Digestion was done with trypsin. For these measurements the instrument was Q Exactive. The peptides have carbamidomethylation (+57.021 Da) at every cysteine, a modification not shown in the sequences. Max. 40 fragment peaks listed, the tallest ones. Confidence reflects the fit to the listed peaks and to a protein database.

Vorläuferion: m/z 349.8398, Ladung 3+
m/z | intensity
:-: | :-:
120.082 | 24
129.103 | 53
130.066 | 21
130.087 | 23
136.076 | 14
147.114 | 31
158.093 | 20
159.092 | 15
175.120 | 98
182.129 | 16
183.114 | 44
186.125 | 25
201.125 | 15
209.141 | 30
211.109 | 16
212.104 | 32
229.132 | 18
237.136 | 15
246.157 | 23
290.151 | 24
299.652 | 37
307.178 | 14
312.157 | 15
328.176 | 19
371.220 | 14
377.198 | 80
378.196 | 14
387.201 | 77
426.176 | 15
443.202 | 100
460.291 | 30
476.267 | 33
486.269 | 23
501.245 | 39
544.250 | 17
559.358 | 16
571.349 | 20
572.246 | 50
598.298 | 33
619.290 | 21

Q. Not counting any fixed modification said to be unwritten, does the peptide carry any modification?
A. No reportable modification.

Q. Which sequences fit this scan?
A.
  RGNDEVMAR (0.99)

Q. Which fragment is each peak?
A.
- y1, 175.120
- y2, 246.157
- y3, 377.198
- y4, 476.267
- b3, 328.176
- b4, 443.202
- b5, 572.246
- y1-17, 158.093
- y2-17, 229.132
- b4-17, 426.176
- a5, 544.250

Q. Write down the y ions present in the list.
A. y1, y2, y3 and y4.

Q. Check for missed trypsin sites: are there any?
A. Missed cleavages: 1; C-terminal to R1.